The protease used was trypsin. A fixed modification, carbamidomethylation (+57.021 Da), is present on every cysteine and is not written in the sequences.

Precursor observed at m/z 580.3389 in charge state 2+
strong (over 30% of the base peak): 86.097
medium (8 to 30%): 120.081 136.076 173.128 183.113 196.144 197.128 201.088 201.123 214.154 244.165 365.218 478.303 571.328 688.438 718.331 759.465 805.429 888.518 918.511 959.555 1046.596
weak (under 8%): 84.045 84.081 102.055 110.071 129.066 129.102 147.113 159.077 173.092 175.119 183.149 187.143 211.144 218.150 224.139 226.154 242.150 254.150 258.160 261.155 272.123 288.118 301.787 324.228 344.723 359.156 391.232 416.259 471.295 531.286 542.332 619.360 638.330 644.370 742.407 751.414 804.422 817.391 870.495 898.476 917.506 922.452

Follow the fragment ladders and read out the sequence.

The precursor's neutral mass is 1158.663 Da, given m/z 580.3389 and charge 2+.

Take water plus a proton (19.018) as the start and read the y series from the C-terminus:
y1 147.113: +128.095 = K
y2 218.150: +71.037 = A
y3 365.218: +147.068 = F
y4 478.303: +113.085 = L/I
y6 688.438: +210.135 = possibly L/I + P
y8 888.518: +200.080 = possibly A + E
y9 959.555: +71.037 = A
y10 1046.596: +87.041 = S
From the last y ion to the whole peptide (MH+): 113.07 = L/I

Together the steps give LSA{200.080}{210.135}LFAK, with each open stretch written as its mass. I and L are not distinguished.

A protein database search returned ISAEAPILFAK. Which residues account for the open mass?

200.080 Da is EA, whose residues add up to 200.080.
210.135 Da is PI, whose residues add up to 210.137.
Calculated mass 1158.665 Da; observed 1158.663 Da.

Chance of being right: 0.99
Annotation: 147.113 -> y1 +K | 218.150 -> y2 +A | 365.218 -> y3 +F | 478.303 -> y4 +L | 688.438 -> y6 +PI | 344.723 -> y6²⁺ | 888.518 -> y8 +EA | 959.555 -> y9 +A | 1046.596 -> y10 +S | 201.123 -> b2 +IS | 129.102 -> y1-H2O | 183.113 -> b2-H2O | 254.150 -> b3-H2O | 173.128 -> a2 | 244.165 -> a3 | 571.328 -> prec-H2O²⁺ | 159.077 -> internal-SA | 173.092 -> internal-AE-CO | 183.149 -> internal-PI-CO | 201.088 -> internal-AE | 211.144 -> internal-PI | 272.123 -> internal-AEA | 288.118 -> internal-SAE | 324.228 -> internal-PIL | 359.156 -> internal-SAEA | 471.295 -> internal-PILF | 542.332 -> internal-PILFA | 84.045 -> imm(E-H2O) | 84.081 -> imm(K-NH3) | 86.097 -> imm(L/I) | 102.055 -> imm(E) | 120.081 -> imm(F)